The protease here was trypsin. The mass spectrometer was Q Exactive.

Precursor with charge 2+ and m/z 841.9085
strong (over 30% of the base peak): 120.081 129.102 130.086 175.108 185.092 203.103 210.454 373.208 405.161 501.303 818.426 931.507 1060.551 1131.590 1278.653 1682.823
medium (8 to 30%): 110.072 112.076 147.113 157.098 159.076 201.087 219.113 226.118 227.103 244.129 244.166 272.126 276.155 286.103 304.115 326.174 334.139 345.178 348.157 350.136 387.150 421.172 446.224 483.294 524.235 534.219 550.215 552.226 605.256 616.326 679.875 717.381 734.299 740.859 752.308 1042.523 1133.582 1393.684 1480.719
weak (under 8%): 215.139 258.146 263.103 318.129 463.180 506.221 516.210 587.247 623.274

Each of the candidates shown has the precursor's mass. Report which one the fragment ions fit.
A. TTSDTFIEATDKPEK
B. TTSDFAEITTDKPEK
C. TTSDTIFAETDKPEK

B = TTSDFAEITTDKPEK.

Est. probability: 99%
Labelled peaks: 120.081 F immonium, 129.102 y1-H2O, 130.086 y1-NH3, 147.113 y1, 175.108 a2, 185.092 b2-H2O, 201.087 internal AE, 203.103 b2, 215.139 internal IT, 219.113 internal FA, 227.103 internal PE, 244.129 internal DK, 258.146 y2-H2O, 263.103 internal DF, 272.126 b3-H2O, 276.155 y2, 286.103 internal TSD-H2O, 304.115 internal TSD, 318.129 internal TTD, 334.139 internal DFA, 345.178 internal TDK, 348.157 internal FAE, 350.136 internal SDF, 373.208 y3, 387.150 b4-H2O, 405.161 b4, 421.172 internal SDFA, 446.224 internal TTDK, 463.180 internal DFAE, 483.294 y4-H2O, 501.303 y4, 524.235 a5, 534.219 b5-H2O, 552.226 b5, 605.256 b6-H2O, 616.326 y5, 623.274 b6, 717.381 y6, 734.299 b7-H2O, 740.859 y13++, 752.308 b7, 818.426 y7, 931.507 y8, 1060.551 y9, 1131.590 y10, 1278.653 y11, 1393.684 y12, 1480.719 y13